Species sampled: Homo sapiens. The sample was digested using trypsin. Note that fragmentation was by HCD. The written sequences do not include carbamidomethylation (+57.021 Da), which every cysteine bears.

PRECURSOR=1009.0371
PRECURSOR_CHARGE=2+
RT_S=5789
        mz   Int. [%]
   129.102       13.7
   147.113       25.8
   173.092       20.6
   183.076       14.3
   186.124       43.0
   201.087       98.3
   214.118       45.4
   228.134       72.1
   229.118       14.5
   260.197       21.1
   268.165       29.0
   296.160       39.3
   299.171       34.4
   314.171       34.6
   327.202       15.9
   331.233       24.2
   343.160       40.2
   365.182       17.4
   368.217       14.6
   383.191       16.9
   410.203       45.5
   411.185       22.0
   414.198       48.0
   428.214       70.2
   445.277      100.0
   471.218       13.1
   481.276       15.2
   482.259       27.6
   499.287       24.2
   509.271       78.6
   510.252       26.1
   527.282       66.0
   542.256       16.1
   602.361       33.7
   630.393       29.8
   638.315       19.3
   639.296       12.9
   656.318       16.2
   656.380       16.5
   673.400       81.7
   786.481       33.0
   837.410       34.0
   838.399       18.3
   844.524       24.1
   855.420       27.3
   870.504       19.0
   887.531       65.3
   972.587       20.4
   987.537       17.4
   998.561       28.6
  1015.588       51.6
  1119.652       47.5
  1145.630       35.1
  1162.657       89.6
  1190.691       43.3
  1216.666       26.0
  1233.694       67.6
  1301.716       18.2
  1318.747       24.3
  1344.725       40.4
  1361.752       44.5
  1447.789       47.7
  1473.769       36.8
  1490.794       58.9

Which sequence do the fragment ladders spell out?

Precursor m/z 1009.0371 at 2+ works out to 2016.060 Da neutral mass.

Reading the y ions from the C-terminus, with water plus a proton (19.018) as the start:
y1 147.113: +128.095 = K
y2 260.197: +113.084 = L/I
y3 331.233: +71.036 = A
y5 602.361: +271.128 = a gap, perhaps D + R
y6 673.400: +71.039 = A
y7 786.481: +113.081 = L/I
y8 887.531: +101.050 = T
y9 1015.588: +128.057 = Q
y10 1162.657: +147.069 = F
y11 1233.694: +71.037 = A
y12 1361.752: +128.058 = Q
y13 1490.794: +129.042 = E
From the last y ion to the whole peptide (MH+): 526.27 = an unread stretch

b series (read from the N-terminus; start 1.007, a proton):
b2 201.087: +200.080 = a gap, perhaps A + E
b3 314.171: +113.084 = L/I
b4 428.214: +114.043 = N
b5 527.282: +99.068 = V
b6 656.318: +129.036 = E
b8 855.420: +199.102 = a gap, perhaps A + Q

That gives {200.080}LNVEQAFQTLA{271.128}ALK; these steps do not settle the rest. I and L are not distinguished.

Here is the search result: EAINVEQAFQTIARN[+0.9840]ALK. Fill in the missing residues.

Gap 200.080 -> EA (200.080)
Gap 271.128 -> RN[+0.9840] (271.128)
Calculated mass 2016.064 Da; observed 2016.060 Da.

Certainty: 90%
Close rivals: EAINVEQAFQTIAR[+0.9840]NALK [5%]
Peak identities (top candidate): 129.102 is y1-H2O; 147.113 is y1; 173.092 is a2; 183.076 is b2-H2O; 186.124 is internal NV-CO; 201.087 is b2; 214.118 is internal NV; 228.134 is internal IN; 229.118 is internal VE; 260.197 is y2; 296.160 is b3-H2O; 299.171 is internal AIN; 314.171 is b3; 327.202 is internal INV; 331.233 is y3; 343.160 is internal NVE; 410.203 is b4-H2O; 411.185 is b4-NH3; 428.214 is b4; 471.218 is internal NVEQ; 499.287 is a5; 509.271 is b5-H2O; 510.252 is b5-NH3; 527.282 is b5; 602.361 is y5; 638.315 is b6-H2O; 639.296 is b6-NH3; 656.318 is b6; 673.400 is y6; 786.481 is y7; 837.410 is b8-H2O; 838.399 is b8-NH3; 855.420 is b8; 870.504 is y8-NH3; 887.531 is y8; 998.561 is y9-NH3; 1015.588 is y9; 1145.630 is y10-NH3; 1162.657 is y10; 1216.666 is y11-NH3; 1233.694 is y11; 1344.725 is y12-NH3; 1361.752 is y12; 1473.769 is y13-NH3; 1490.794 is y13